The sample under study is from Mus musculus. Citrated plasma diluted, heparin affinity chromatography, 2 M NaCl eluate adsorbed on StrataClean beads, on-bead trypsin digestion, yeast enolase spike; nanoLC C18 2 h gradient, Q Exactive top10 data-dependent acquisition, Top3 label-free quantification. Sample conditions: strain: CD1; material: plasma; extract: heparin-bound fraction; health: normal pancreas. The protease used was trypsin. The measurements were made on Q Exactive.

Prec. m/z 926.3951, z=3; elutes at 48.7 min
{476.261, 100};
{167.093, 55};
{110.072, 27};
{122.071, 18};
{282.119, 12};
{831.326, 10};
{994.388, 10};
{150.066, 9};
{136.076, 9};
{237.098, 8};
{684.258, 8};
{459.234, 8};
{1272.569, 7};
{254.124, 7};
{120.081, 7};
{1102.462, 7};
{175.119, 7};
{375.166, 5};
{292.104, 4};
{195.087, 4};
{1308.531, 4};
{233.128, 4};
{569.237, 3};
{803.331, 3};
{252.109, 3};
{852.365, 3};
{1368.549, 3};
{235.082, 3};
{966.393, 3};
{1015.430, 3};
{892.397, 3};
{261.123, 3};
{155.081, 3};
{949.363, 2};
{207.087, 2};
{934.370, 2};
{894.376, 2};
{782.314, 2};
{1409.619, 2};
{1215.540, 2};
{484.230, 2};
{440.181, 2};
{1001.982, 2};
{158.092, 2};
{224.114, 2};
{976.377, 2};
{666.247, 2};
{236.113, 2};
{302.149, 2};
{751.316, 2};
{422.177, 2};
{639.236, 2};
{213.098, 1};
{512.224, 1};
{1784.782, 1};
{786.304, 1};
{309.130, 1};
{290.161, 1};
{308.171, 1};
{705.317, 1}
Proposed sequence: (cam)-HSGTEDFYPYNHGISYTC(cam)DPGFR 0.55; H(cam)SGTEDFYPYNHGISYTC(cam)DPGFR 0.30
The fragments leave the site open.
Peaks accounted for (best match):
| m/z | ion |
|---|---|
| 110.072 | immonium H |
| 120.081 | immonium F |
| 136.076 | immonium Y |
| 155.081 | int PG |
| 158.092 | y(1)-NH3+ |
| 167.093 | a(1)+ |
| 175.119 | y(1)+ |
| 195.087 | b(1)+ |
| 224.114 | int NH-CO |
| 233.128 | int YP-CO |
| 252.109 | int NH |
| 254.124 | a(2)+ |
| 261.123 | int YP |
| 282.119 | b(2)+ |
| 302.149 | int PGF |
| 308.171 | int HGI |
| 309.130 | int NHG |
| 375.166 | int PYN |
| 422.177 | b(4)-H2O+ |
| 459.234 | y(4)-NH3+ |
| 476.261 | y(4)+ |
| 512.224 | int PYNH |
| 666.247 | b(6)-H2O+ |
| 684.258 | b(6)+ |
| 705.317 | y(12)++ |
| 751.316 | y(6)+ |
| 803.331 | a(7)+ |
| 831.326 | b(7)+ |
| 852.365 | y(7)+ |
| 892.397 | y(15)++ |
| 966.393 | a(8)+ |
| 976.377 | b(8)-H2O+ |
| 994.388 | b(8)+ |
| 1015.430 | y(8)+ |
| 1102.462 | y(9)+ |
| 1215.540 | y(10)+ |
| 1272.569 | y(11)+ |
| 1368.549 | b(11)+ |
| 1409.619 | y(12)+ |